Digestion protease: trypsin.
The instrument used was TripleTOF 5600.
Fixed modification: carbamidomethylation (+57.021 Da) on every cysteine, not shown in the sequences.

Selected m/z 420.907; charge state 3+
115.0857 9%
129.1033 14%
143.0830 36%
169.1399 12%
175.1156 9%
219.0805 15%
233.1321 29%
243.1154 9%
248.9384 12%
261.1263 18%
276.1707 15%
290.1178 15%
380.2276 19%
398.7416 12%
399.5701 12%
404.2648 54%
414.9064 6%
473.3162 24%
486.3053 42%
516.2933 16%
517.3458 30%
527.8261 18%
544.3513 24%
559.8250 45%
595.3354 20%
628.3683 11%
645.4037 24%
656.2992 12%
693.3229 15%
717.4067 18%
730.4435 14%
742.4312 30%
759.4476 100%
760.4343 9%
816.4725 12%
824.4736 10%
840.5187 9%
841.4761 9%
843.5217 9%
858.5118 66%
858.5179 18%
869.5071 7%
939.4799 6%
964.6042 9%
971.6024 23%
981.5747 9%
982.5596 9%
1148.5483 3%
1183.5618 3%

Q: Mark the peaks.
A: 404.2648 = y3+, 517.3458 = y4+, 645.4037 = y5+, 759.4476 = y6+, 380.2276 = y6++, 858.5179 = y7+, 971.6024 = y8+, 486.3053 = y8++, 559.8250 = y9++, 595.3354 = y10++, 143.0830 = b2+, 290.1178 = b3+, 129.1033 = y1-H2O+, 742.4312 = y6-NH3+, 840.5187 = y7-H2O+, 527.8261 = y9-CH4SO++, 115.0857 = a2+, 414.9064 = precursor-H2O+++, 219.0805 = int AM[Oxidation], 233.1321 = int M[Oxidation]I-CO, 261.1263 = int M[Oxidation]I

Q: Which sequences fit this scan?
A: AAM[Oxidation]IVNQLTRK
Confidence in the match: 99%

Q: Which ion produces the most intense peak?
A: Ion: y6+. m/z: 759.4476. Corresponds to the last 6 residues (NQLTRK), charge 1+.

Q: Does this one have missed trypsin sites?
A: The peptide has 1, after R10.

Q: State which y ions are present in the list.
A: y3, y4, y5, y6, y7, y8, y9 and y10.

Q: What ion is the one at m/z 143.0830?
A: That peak, m/z 143.0830, is b2+: the first 2 residues (AA), charge 1+.